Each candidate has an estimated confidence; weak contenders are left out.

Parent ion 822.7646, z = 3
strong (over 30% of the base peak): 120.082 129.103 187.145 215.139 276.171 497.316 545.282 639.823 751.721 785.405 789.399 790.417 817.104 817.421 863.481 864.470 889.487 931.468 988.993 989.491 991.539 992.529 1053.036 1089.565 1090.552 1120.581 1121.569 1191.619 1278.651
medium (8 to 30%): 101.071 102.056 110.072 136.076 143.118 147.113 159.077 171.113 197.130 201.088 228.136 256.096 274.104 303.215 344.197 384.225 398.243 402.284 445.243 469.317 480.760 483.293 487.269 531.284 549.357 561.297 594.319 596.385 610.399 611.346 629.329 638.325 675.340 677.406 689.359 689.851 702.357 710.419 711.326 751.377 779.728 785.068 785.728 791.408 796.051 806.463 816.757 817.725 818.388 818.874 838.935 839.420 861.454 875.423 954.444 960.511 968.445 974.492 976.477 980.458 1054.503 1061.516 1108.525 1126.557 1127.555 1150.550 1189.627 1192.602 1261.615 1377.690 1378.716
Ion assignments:
147.113	y1 +K
303.215	y2 +R
402.284	y3 +V
549.357	y4 +F
677.406	y5 +Q
806.463	y6 +E
863.481	y7 +G
991.539	y8 +Q
1120.581	y9 +E
1191.619	y10 +A
1278.651	y11 +S
639.823	y11^2
1377.690	y12 +V
689.359	y12^2
789.399	y14^2 +AE
838.935	y15^2 +V
931.468	y17^2 +GQ
988.993	y18^2 +D
1053.036	y19^2 +K
702.357	y19^3
1126.557	y20^2 +F
785.068	y21^3 +T
215.139	b2 +LT
790.417	b7
889.487	b8 +V
445.243	b8^2
960.511	b9 +A
480.760	b9^2
1089.565	b10 +E
545.282	b10^2
638.325	b12^2 +VS
129.103	y1-H2O
974.492	y8-NH3
487.269	y8-H2O^2
1261.615	y11-NH3
980.458	y18-NH3^2
197.130	b2-H2O
344.197	b3-H2O
629.329	b12-H2O^2
187.145	a2
816.757	parent-H2O^3
143.118	internal-VA-CO
159.077	internal-SA
171.113	internal-VA
201.088	internal-AE
228.136	internal-QV
276.171	internal-FK
101.071	Imm-Q
102.056	Imm-E
120.082	Imm-F
989.491	y18^2 iso1
Likeliest peptide: LTFKDGQVAEVSAEQGEQFVRK
Confidence: 99%
Also possible: -
Molecular formula: C108H172N30O36
Calculated monoisotopic mass: 2465.2551 Da
From protein: Aminopeptidase (C3Y92_09925, A0A4P6HLP9)
Location: 268-289
Measured neutral mass: 2465.272 Da
Stretches of unproven order: G6-Q7

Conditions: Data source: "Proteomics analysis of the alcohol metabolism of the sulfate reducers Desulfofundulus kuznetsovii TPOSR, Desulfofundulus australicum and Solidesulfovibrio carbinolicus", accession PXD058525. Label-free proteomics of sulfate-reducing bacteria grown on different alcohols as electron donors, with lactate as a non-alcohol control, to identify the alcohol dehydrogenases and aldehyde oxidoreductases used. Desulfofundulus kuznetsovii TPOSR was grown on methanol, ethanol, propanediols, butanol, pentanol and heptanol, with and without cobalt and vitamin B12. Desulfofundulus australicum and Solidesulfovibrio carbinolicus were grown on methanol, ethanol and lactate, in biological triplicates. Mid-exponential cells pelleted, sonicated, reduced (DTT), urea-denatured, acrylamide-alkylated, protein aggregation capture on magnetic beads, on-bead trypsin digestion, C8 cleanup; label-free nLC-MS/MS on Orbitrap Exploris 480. The sample: material: cells; genotype: wild type; treatment: electron donor: methanol; dose: 20 mM; medium: sulfate basal medium with cobalt and vitamin B12; time: mid-exponential phase. Enzyme: trypsin. Instrument: Orbitrap Exploris 480, HCD.